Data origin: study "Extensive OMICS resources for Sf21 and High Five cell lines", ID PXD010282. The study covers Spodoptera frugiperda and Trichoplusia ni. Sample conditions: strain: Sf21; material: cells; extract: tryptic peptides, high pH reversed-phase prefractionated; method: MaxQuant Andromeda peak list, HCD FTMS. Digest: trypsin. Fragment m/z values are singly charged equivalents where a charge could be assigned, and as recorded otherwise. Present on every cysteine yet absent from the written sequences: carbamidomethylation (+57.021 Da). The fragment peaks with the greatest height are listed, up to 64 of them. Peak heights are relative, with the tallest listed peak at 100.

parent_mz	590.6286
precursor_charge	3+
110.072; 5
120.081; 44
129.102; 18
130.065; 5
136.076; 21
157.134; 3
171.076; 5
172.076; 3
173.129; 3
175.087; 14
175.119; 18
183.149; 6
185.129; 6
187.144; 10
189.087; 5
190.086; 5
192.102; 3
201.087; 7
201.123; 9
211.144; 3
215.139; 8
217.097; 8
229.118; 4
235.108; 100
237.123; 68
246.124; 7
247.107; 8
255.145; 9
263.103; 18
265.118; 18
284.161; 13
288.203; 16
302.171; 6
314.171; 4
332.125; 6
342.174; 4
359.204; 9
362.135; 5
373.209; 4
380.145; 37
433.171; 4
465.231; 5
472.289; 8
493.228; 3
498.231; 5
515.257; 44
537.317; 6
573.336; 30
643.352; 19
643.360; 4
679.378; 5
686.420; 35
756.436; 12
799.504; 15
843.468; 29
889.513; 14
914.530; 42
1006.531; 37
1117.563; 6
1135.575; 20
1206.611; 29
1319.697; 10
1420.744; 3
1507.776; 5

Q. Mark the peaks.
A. 175.119 -> y1 +R; 515.257 -> y4 +PNE; 643.352 -> y5 +K; 756.436 -> y6 +L; 843.468 -> y7 +S; 1006.531 -> y8 +Y; 1135.575 -> y9 +E; 1206.611 -> y10 +A; 1319.697 -> y11 +L; 1420.744 -> y12 +T; 1507.776 -> y13 +S; 263.103 -> b2 +DF; 498.231 -> y4-NH3; 1117.563 -> y9-H2O; 332.125 -> b3-H2O; 433.171 -> b4-H2O; 235.108 -> a2; 157.134 -> int. LA-CO; 171.076 -> int. ST-H2O; 173.129 -> int. SL-CO; 185.129 -> int. LA; 187.144 -> int. TL-CO; 189.087 -> int. ST; 201.087 -> int. AE; 201.123 -> int. SL; 215.139 -> int. TL; 284.161 -> int. STL-H2O; 302.171 -> int. STL; 314.171 -> int. LAE; 362.135 -> int. EYS-H2O; 373.209 -> int. STLA; 380.145 -> int. EYS; 493.228 -> int. EYSL; 120.081 -> imm F; 136.076 -> imm Y

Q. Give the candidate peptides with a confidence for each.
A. DFSTLAEYSLKPNER - 0.99

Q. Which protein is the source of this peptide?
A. Uncharacterized protein LOC118276642 (LOC118276642, A0A9R0DYB3, Spodoptera frugiperda), residues 547 to 561.